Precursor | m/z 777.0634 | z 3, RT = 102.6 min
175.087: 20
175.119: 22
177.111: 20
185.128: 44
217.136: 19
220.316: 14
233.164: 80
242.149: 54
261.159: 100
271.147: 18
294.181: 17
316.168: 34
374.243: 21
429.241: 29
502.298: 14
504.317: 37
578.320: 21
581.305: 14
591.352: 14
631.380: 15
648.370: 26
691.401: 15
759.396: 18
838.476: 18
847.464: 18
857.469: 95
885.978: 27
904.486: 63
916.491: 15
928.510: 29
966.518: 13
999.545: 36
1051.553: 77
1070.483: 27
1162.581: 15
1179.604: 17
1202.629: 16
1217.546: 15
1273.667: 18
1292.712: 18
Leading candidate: TSEFM[Oxidation]PYVVFIAAPELETLR
Conf.: 90%
Competing matches: none
Elemental formula: C108H165N23O32S | Error: -1.2 ppm | Bonds covered: 7 of 19 | Protein match: Protein PALS2 (PALS2, Q9NZW5) | Residues: 446-465 | Organism: Homo sapiens
Peak annotations:
175.087: 20 <unassigned>
175.119: 22 <y1>
177.111: 20 <unassigned>
185.128: 44 <unassigned>
217.136: 19 <unassigned>
220.316: 14 <unassigned>
233.164: 80 <unassigned>
242.149: 54 <unassigned>
261.159: 100 <unassigned>
271.147: 18 <unassigned>
294.181: 17 <unassigned>
316.168: 34 <unassigned>
374.243: 21 <unassigned>
429.241: 29 <y7++>
502.298: 14 <unassigned>
504.317: 37 <unassigned>
578.320: 21 <unassigned>
581.305: 14 <unassigned>
591.352: 14 <unassigned>
631.380: 15 <y5>
648.370: 26 <unassigned>
691.401: 15 <unassigned>
759.396: 18 <unassigned>
838.476: 18 <unassigned>
847.464: 18 <unassigned>
857.469: 95 <y7>
885.978: 27 <unassigned>
904.486: 63 <unassigned>
916.491: 15 <unassigned>
928.510: 29 <y8>
966.518: 13 <unassigned>
999.545: 36 <y9>
1051.553: 77 <unassigned>
1070.483: 27 <b9>
1162.581: 15 <unassigned>
1179.604: 17 <unassigned>
1202.629: 16 <unassigned>
1217.546: 15 <b10>
1273.667: 18 <unassigned>
1292.712: 18 <unassigned>

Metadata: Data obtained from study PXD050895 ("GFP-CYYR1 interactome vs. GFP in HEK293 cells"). Origin (species): Homo sapiens. Proteins were subjected to digestion with trypsin. Instrument: Q Exactive HF-X; fragmentation: HCD.